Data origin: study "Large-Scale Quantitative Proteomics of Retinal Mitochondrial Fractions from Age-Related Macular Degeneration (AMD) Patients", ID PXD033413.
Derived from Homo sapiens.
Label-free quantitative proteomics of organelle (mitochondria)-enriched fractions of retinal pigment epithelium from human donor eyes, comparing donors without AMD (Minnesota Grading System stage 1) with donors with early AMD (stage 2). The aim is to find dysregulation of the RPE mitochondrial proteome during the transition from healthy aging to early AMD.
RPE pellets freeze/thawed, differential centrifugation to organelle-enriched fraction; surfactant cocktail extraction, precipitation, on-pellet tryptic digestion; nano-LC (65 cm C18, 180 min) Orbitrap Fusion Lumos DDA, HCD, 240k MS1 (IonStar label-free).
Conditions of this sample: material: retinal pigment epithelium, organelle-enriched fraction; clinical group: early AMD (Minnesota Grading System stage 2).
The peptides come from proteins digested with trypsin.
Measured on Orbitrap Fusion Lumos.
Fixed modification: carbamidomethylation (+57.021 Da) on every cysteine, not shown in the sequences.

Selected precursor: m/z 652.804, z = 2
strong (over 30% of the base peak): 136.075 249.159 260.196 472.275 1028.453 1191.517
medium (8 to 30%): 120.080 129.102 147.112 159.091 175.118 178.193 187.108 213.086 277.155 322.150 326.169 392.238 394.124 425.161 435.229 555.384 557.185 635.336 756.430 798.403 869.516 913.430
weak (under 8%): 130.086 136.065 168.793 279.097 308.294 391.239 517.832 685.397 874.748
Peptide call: IYDDYYPDLK (99%)
Modified residues: none
Molecular formula: C62H85N11O20
Explained intensity: 77%
Cleavages seen: 8 of 9
Protein match: Coxsackievirus and adenovirus receptor (CXADR, P78310)
Position in protein: 79-88
Taxon: Homo sapiens
Observed mass: 1303.593 Da
Residues the ladder does not order: P7-D8
Ion assignments: 147.112 (y1), 260.196 (y2), 472.275 (y4), 635.336 (y5), 798.403 (y6), 913.430 (y7), 1028.453 (y8), 1191.517 (y9), 277.155 (b2), 129.102 (y1-H2O), 130.086 (y1-NH3), 249.159 (a2), 213.086 (int. PD), 279.097 (int. YD), 326.169 (int. PDL), 394.124 (int. YDD), 557.185 (int. YDDY), 136.075 (imm. Y)